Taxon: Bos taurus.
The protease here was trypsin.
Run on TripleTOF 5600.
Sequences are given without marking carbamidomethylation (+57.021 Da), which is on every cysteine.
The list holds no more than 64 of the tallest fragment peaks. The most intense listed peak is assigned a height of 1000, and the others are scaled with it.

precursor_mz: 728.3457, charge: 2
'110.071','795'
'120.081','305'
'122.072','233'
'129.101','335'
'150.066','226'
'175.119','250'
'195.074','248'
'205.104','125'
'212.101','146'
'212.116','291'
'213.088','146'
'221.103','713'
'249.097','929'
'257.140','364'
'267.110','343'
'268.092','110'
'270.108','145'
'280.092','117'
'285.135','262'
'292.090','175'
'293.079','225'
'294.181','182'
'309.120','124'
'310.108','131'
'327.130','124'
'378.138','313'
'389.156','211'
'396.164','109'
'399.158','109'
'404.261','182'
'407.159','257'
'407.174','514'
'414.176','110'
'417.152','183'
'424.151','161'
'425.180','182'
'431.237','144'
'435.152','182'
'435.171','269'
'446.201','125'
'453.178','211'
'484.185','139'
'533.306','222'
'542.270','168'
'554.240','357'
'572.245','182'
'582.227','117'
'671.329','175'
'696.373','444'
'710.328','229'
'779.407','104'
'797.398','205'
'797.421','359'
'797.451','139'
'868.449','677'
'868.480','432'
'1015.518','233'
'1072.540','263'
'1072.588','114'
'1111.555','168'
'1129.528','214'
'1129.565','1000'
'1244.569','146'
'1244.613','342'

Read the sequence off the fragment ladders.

In neutral form, the 2+ precursor at m/z 728.3457 has a mass of 1454.677 Da.

From a start of water plus a proton (19.018), the y ions read from the C-terminal end:
y1 175.119: +156.101 = R
y3 404.261: +229.142 = a mass that would fit K + T
y4 533.306: +129.045 = E
y5 696.373: +163.067 = Y
y6 797.421: +101.048 = T
y7 868.449: +71.028 = A
y8 1015.518: +147.069 = F
y9 1072.540: +57.022 = G
y10 1129.565: +57.025 = G
Last y ion to whole peptide (MH+): 326.12 = maybe Y + Y

b-ion series, N-terminus onward, starting at 1.007 (a proton):
b2 212.101: +211.094 = a mass that would fit N + P
b3 327.130: +115.029 = D

From these steps alone: <gap 211.094>DGGFATYE<gap 229.142>R.

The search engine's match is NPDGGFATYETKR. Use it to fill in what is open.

NP weighs 211.096, for the gap of 211.094.
TK weighs 229.143, for the gap of 229.142.
The peptide's calculated mass is 1454.679 Da.

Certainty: 99%
Peak assignments: 120.081 [immonium F] | 175.119 [y1+] | 195.074 [b2-NH3+] | 212.101 [b2+] | 270.108 [internal PDG] | 309.120 [b3-H2O+] | 310.108 [b3-NH3+] | 327.130 [b3+] | 404.261 [y3+] | 424.151 [b5-NH3+] | 533.306 [y4+] | 671.329 [y12++] | 696.373 [y5+] | 779.407 [y6-H2O+] | 797.421 [y6+] | 868.449 [y7+] | 1015.518 [y8+] | 1072.540 [y9+] | 1111.555 [y10-H2O+] | 1129.565 [y10+] | 1244.569 [y11+]